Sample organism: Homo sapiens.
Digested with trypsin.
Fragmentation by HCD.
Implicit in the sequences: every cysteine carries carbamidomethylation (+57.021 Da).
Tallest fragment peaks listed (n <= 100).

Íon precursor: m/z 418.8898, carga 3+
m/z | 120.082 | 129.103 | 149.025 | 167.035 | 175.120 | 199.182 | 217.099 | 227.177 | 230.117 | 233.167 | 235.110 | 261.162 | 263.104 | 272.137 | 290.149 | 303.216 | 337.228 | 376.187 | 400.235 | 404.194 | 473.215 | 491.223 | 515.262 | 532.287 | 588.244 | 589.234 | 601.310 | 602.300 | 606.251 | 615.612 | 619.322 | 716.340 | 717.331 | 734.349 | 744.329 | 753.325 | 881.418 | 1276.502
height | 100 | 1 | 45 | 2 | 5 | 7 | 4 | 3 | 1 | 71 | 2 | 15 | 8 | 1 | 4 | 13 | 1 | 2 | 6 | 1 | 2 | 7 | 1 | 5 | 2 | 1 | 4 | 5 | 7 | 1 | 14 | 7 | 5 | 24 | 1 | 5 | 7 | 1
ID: FLLFDSNN[+0.9840]RK
Certainty: probable
Also possible: FLLFDSN[+0.9840]NRK (unlikely)
Positional isomers that this scan does not fully resolve.
Chemical formula: C57H87N15O17; Monoisotopic mass: 1253.6404 Da; Mass error: +5.7 ppm; Intensity explained: 76%
Identified fragments, taking the likeliest candidate:
F immonium 120.08
y1-H2O 129.10
int(LL-CO) 199.18
int(LL) 227.18
a2 233.17
int(FD-CO) 235.11
b2 261.16
int(FD) 263.10
int(N[+0.9840]R) 272.14
y2 303.22
int(LFD) 376.19
y3-H2O 400.24
int(SNN[+0.9840]R) 473.22
y4-NH3 515.26
y4 532.29
y5-H2O 601.31
y5-NH3 602.30
y5 619.32
y6-H2O 716.34
y6 734.35
y7 881.42